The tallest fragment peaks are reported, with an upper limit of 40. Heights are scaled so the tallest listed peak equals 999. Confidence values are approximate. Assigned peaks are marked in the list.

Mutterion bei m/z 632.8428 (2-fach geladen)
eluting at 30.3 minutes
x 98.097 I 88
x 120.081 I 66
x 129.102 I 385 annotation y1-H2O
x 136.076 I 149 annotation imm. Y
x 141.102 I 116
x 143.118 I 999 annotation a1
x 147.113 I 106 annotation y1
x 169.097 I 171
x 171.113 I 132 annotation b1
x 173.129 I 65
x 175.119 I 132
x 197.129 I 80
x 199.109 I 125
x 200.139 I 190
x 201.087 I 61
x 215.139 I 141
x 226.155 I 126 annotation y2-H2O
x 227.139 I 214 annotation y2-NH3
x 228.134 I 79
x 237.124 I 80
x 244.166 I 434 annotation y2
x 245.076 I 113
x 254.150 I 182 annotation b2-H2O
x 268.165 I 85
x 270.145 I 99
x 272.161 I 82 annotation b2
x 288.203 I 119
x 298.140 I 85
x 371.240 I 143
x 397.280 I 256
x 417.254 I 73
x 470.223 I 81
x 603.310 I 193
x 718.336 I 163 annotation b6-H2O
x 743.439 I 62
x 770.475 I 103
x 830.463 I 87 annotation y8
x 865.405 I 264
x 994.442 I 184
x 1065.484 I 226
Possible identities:
* [Carbamidomethyl]-LTYTAEVSVPK, 0.90
Mods: carbamidomethylation on the N-terminus | Calculated monoisotopic mass: 1263.6711 Da | Error: -0.0 ppm | Intensity explained: 47% | Cleavages seen: 5 of 10 | Source protein: Leukotriene A-4 hydrolase (Lta4h, P24527) | Measured neutral mass: 1263.671 Da | Order not fixed by the main ion series: T4-V9

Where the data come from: The sample was taken from Mus musculus. Conditions of this sample: strain: C57BL/6; material: knee joint cartilage; health: osteoarthritis (anterior cruciate ligament transection). Protease for the digest: trypsin. Note that the instrument was Q Exactive HF.